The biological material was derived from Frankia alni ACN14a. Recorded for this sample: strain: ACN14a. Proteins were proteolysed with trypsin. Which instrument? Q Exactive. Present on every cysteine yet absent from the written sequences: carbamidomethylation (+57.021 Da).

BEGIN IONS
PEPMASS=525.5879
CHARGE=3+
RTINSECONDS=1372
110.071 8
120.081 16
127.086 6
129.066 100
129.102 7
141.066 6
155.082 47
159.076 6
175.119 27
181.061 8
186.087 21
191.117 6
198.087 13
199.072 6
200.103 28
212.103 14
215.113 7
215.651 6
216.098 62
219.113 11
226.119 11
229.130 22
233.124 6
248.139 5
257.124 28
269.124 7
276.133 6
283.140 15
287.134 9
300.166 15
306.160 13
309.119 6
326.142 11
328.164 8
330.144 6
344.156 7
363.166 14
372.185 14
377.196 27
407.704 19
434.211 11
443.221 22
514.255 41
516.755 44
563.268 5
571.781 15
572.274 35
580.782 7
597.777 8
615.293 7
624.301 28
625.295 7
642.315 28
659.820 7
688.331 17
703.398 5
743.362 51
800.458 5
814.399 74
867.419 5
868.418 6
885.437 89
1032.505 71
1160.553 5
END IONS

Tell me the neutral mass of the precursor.
The expression (m/z − 1.00728) × 3 evaluates to 1573.742 Da.

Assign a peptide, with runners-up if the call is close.
AGAGASQFAATQHAMR, probability 99%

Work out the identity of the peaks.
* 129.07 = b2+
* 885.44 = y8+
* 814.40 = y7+
* 1032.51 = y9+
* 216.10 = int. SQ
* 743.36 = y6+
* 516.76 = y9++
* 514.26 = y4+
* 572.27 = y10-NH3++
* 200.10 = b3+
* 642.32 = y5+
* 257.12 = b4+
* 624.30 = y11++
* 175.12 = y1+
* 377.20 = y3+
* 229.13 = a4+
* 443.22 = y8++
* 186.09 = int. GAG
* 407.70 = y7++
* 688.33 = y13++
* 120.08 = imm F
* 300.17 = a5+
* 571.78 = y10-H2O++
* 372.19 = y6++
* 363.17 = int. SQF
* 198.09 = int. SQ-H2O
* 306.16 = y2+
* 219.11 = int. FA
* 287.13 = int. ASQ
* 328.16 = b5+
* 110.07 = imm H
* 659.82 = y12++
* 580.78 = y10++
* 615.29 = y11-H2O++
* 344.16 = int. GASQ
* 269.12 = int. ASQ-H2O
* 191.12 = int. FA-CO
* 159.08 = int. AS
* 276.13 = int. QF
* 868.42 = y8-NH3+
* 141.07 = int. AS-H2O
* 1160.55 = y10+
* 867.42 = y8-H2O+
* 248.14 = int. QF-CO

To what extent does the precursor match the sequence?
Error in ppm: -0.1 (calculated m/z 525.5879).

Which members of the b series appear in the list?
b2, b3, b4 and b5.